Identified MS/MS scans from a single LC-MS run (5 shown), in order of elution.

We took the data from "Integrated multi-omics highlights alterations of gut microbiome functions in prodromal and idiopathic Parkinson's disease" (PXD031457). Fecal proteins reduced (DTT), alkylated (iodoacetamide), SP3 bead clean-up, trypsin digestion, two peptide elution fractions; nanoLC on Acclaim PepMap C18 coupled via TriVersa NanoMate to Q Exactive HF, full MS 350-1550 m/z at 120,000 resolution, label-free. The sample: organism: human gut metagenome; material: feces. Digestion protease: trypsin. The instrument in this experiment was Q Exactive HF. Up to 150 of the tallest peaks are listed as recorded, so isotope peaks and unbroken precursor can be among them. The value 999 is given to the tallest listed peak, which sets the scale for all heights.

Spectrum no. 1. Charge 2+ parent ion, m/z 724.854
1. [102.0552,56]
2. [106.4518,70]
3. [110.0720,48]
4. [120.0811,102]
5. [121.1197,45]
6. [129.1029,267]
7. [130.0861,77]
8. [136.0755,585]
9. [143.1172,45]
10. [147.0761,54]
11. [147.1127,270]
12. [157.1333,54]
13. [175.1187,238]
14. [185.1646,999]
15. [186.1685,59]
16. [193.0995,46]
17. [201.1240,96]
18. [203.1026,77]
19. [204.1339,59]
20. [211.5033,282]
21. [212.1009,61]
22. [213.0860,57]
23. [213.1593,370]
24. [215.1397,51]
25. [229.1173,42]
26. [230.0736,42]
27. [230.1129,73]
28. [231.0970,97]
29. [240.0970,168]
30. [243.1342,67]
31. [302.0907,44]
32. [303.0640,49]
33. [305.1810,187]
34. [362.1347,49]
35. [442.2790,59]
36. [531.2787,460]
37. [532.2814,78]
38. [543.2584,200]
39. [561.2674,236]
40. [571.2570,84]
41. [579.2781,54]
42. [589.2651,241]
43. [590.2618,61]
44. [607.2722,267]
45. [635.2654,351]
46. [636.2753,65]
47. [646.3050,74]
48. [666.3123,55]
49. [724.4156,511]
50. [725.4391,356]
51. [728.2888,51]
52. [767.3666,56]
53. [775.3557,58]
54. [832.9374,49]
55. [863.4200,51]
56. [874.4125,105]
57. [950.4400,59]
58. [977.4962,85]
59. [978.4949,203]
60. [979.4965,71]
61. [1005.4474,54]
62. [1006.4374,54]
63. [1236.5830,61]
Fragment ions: {"147.1127": "y(1) +K", "204.1339": "y(2) +G", "305.1810": "y(3) +T", "531.2787": "y(5) +PE", "646.3050": "y(6) +D", "874.4125": "y(8) +VE", "1005.4474": "y(9) +M", "213.1593": "b(2) +IV", "129.1029": "y(1)-H2O", "130.0861": "y(1)-NH3", "185.1646": "a(2)", "362.1347": "internal TEM", "102.0552": "immonium E", "186.1685": "a(2) isotope", "532.2814": "y(5) isotope", "1006.4374": "y(9) isotope"}
Likeliest peptide: IVTEMVEDPETGK selected as M+1
Probability: 99%

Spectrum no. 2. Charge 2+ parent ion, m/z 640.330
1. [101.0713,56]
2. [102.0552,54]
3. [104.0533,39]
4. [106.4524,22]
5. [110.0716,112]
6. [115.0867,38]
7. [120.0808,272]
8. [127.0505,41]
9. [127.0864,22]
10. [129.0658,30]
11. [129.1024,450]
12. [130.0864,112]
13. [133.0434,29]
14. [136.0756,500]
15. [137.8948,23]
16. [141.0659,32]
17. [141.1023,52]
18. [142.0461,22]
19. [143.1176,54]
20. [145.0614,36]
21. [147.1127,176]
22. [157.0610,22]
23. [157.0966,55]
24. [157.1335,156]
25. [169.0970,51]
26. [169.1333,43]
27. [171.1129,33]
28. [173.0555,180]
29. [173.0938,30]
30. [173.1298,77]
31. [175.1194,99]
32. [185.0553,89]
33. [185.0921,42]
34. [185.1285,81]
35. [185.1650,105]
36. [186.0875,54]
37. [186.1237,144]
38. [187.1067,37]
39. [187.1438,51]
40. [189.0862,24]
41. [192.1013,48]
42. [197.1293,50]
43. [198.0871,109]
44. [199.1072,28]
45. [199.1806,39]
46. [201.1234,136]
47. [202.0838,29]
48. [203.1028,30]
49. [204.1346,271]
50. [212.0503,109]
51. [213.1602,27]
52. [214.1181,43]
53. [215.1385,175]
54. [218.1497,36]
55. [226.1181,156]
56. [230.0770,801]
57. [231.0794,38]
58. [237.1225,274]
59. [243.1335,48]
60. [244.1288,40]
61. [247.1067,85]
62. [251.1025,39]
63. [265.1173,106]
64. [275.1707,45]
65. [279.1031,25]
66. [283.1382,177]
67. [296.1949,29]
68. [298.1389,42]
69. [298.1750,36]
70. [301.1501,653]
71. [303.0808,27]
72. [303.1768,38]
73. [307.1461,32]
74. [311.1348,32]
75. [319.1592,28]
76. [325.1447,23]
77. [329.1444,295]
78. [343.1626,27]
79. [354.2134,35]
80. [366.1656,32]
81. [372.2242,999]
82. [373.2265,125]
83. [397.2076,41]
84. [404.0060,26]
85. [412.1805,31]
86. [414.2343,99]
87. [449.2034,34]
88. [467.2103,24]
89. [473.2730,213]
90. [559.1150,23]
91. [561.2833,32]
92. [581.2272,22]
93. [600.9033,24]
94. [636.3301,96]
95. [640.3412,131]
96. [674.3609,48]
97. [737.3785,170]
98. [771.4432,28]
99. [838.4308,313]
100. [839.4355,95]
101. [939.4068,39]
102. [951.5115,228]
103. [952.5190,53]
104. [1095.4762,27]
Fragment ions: {"147.1127": "y(1) +K", "204.1346": "y(2) +G", "275.1707": "y(3) +A", "372.2242": "y(4) +P", "473.2730": "y(5) +T", "636.3301": "y(6) +Y", "737.3785": "y(7) +T", "838.4308": "y(8) +T", "951.5115": "y(9) +I", "173.0555": "b(2) +N(+0.98)G", "230.0770": "b(3) +G", "329.1444": "b(4) +V", "129.1024": "y(1)-H2O", "130.0864": "y(1)-NH3", "186.1237": "y(2)-H2O", "187.1067": "y(2)-NH3", "354.2134": "y(4)-H2O", "311.1348": "b(4)-H2O", "145.0614": "a(2)", "202.0838": "a(3)", "301.1501": "a(4)", "101.0713": "internal AG-CO", "129.0658": "internal AG", "141.1023": "internal PA-CO", "157.0966": "internal GV", "169.0970": "internal PA", "171.1129": "internal TP-CO", "185.0921": "internal TT-H2O", "185.1650": "internal VI-CO", "187.1438": "internal IT-CO", "197.1293": "internal IT-H2O", "199.1072": "internal TP", "203.1028": "internal TT", "213.1602": "internal VI", "214.1181": "internal GGV", "215.1385": "internal IT", "226.1181": "internal PAG", "237.1225": "internal TY-CO", "247.1067": "internal TY-H2O", "265.1173": "internal TY", "366.1656": "internal TTY", "467.2103": "internal TTYT", "136.0756": "immonium Y", "231.0794": "b(3) isotope", "373.2265": "y(4) isotope", "839.4355": "y(8) isotope", "952.5190": "y(9) isotope"}
Likeliest peptide: N(+0.98)GGVITTYTPAGK
Probability: 99%

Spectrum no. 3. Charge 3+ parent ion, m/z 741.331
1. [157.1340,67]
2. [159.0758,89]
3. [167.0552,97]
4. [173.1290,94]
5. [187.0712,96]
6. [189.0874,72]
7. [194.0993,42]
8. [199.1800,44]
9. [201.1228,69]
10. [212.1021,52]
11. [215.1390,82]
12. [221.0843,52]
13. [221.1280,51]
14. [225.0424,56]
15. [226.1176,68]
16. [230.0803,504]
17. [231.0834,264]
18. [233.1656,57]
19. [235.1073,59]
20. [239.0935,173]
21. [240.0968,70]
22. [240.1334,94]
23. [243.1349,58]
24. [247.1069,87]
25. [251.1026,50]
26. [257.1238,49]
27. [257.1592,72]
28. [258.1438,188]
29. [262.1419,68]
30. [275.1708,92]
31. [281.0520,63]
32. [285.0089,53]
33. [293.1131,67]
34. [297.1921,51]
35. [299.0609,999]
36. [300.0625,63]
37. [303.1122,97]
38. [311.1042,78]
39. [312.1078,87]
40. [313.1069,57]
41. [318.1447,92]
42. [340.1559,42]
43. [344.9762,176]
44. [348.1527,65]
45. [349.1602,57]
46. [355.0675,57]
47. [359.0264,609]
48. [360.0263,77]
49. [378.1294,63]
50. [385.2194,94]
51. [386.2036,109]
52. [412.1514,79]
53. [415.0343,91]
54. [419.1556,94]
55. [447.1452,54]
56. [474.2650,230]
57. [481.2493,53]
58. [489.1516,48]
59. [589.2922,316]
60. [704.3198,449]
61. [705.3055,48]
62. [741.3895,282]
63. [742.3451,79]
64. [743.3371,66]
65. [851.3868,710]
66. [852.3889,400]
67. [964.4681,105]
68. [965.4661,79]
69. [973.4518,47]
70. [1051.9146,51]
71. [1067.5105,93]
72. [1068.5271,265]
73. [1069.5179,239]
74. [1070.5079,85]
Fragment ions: {"275.1708": "y(2) +QK", "474.2650": "y(4) +AQ", "589.2922": "y(5) +D", "704.3198": "y(6) +D", "851.3868": "y(7) +F", "964.4681": "y(8) +I", "189.0874": "b(2) +ST", "257.1592": "y(2)-H2O", "258.1438": "y(2)-NH3", "385.2194": "y(3)-H2O", "386.2036": "y(3)-NH3", "318.1447": "b(3)-H2O", "378.1294": "internal FDD", "852.3889": "y(7) isotope", "965.4661": "y(8) isotope"}
Likeliest peptide: STFSEEN(+0.98)GYELIFDDAQQK
Probability: 90%

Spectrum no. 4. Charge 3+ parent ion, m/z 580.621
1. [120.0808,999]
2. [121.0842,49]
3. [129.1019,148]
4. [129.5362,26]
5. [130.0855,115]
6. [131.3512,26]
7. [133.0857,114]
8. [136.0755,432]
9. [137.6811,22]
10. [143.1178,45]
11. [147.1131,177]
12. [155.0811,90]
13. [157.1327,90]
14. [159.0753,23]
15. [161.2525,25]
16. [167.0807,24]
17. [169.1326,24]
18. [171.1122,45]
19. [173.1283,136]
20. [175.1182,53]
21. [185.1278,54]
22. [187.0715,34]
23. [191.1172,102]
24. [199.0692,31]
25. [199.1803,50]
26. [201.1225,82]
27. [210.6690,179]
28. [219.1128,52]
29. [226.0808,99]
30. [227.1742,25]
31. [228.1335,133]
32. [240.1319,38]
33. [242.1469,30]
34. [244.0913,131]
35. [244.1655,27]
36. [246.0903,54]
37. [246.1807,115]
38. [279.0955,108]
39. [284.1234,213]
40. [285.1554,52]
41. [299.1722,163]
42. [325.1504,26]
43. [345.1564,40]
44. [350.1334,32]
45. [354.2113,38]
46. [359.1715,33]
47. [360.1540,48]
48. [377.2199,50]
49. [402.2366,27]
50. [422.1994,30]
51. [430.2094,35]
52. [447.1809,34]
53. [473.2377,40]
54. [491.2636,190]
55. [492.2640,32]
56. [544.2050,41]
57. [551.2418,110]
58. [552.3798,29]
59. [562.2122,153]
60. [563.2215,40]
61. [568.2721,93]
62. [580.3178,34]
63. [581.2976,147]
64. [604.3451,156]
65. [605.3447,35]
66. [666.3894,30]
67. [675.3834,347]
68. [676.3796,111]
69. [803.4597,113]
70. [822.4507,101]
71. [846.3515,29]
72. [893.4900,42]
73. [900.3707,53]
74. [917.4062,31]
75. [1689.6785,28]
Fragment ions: {"147.1131": "y(1) +K", "246.1807": "y(2) +V", "377.2199": "y(3) +M", "491.2636": "y(4) +N", "604.3451": "y(5) +I", "675.3834": "y(6) +A", "822.4507": "y(7) +F", "893.4900": "y(8) +A", "171.1122": "b(2) +LG", "285.1554": "b(3) +N", "568.2721": "b(6) +PGE", "846.3515": "b(8) +YD", "917.4062": "b(9) +A", "129.1019": "y(1)-H2O", "130.0855": "y(1)-NH3", "422.1994": "b(5)-NH3", "551.2418": "b(6)-NH3", "900.3707": "b(9)-NH3", "143.1178": "a(2)", "155.0811": "internal PG", "157.1327": "internal AI-CO", "159.0753": "internal GE-CO", "185.1278": "internal AI", "187.0715": "internal GE", "191.1172": "internal AF-CO", "219.1128": "internal AF", "228.1335": "internal IN", "246.0903": "internal NM", "279.0955": "internal YD", "284.1234": "internal PGE", "299.1722": "internal AIN", "345.1564": "internal NMV", "350.1334": "internal GEY", "359.1715": "internal INM", "430.2094": "internal AINM", "447.1809": "internal PGEY", "562.2122": "internal PGEYD", "120.0808": "immonium F", "136.0755": "immonium Y", "121.0842": "immonium F isotope", "492.2640": "y(4) isotope", "563.2215": "internal PGEYD isotope", "605.3447": "y(5) isotope", "676.3796": "y(6) isotope"}
Likeliest peptide: LGNPGEYDAFAINMVK selected as M+1
Probability: 99%

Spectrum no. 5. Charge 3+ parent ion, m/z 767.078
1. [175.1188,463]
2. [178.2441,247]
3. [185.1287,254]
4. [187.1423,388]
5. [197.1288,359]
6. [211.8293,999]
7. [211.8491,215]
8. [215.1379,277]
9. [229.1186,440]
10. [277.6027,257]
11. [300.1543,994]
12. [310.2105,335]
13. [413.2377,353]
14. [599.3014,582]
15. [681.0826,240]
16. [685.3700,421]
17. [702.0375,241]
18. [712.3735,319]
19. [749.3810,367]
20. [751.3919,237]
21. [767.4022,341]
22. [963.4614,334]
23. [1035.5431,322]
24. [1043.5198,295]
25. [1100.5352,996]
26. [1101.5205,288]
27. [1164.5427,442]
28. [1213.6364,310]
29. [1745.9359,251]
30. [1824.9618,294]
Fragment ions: {"175.1188": "y(1) +R", "749.3810": "y(5)", "963.4614": "y(7) +DV", "1164.5427": "y(10) +GGS", "185.1287": "b(2) +LA", "300.1543": "b(3) +D", "413.2377": "b(4) +I", "599.3014": "b(6) +GE", "712.3735": "b(7) +I", "685.3700": "y(5)-CH4SO", "1043.5198": "y(9)-CH4SO", "1100.5352": "y(10)-CH4SO", "1213.6364": "y(11)-CH4SO", "310.2105": "internal IPV", "1101.5205": "y(10)-CH4SO isotope"}
Likeliest peptide: LADIGEIPVIIGGSDVWQIM(+15.99)R selected as M+1
Probability: 90%